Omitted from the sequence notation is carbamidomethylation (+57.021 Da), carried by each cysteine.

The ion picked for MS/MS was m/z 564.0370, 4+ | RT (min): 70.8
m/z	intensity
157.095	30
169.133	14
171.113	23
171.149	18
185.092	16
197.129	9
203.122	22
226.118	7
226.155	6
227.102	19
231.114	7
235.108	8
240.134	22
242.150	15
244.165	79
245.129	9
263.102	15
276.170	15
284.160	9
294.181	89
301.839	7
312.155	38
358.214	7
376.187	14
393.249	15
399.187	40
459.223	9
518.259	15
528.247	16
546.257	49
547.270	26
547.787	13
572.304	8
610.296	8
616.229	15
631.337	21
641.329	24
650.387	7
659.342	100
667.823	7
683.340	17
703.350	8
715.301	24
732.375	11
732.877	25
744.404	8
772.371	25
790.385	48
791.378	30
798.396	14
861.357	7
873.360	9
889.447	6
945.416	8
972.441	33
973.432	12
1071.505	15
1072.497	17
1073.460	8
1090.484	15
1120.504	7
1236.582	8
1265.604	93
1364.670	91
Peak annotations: [(294.181, "y2 +FK"), (393.249, "y3 +V"), (197.129, "y3^2+"), (650.387, "y5 +EK"), (1265.604, "y11"), (1364.670, "y12 +V"), (732.375, "y13^2+ +V"), (185.092, "b2 +SP"), (284.160, "b3 +V"), (399.187, "b4 +D"), (546.257, "b5 +F"), (659.342, "b6 +L"), (790.385, "b7 +M"), (889.447, "b8 +V"), (276.170, "y2-18"), (528.247, "b5-18"), (641.329, "b6-18"), (772.371, "b7-18"), (157.095, "a2"), (518.259, "a5"), (203.122, "internal-MV-28"), (231.114, "internal-MV"), (235.108, "internal-DF-28"), (245.129, "internal-LM"), (263.102, "internal-DF"), (312.155, "internal-PVD"), (376.187, "internal-DFL"), (459.223, "internal-PVDF"), (572.304, "internal-PVDFL"), (703.350, "internal-PVDFLM")]
Shortlist: {"SPVDFLMVVGDGRDDEKVFK": "very strong"}
Formula: C100H157N25O32S | Monoisotopic mass: 2252.1147 Da | Share of listed intensity explained: 60% | Protein's organism: Sordaria macrospora | Precursor neutral mass: 2252.119 Da | Residues the ladder does not order: S1-P2, G10-D15, E16-K17, F19-K20

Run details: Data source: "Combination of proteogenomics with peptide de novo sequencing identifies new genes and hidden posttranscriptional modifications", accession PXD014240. Organism: Sordaria macrospora. Sample details: strain: R19027 (wild type); genotype: wild type; genome: PRJNA391581; material: mycelium; time: 7 days; medium: BMM liquid medium; method: trypsin digestion, pH 8. The enzyme used for digestion was trypsin.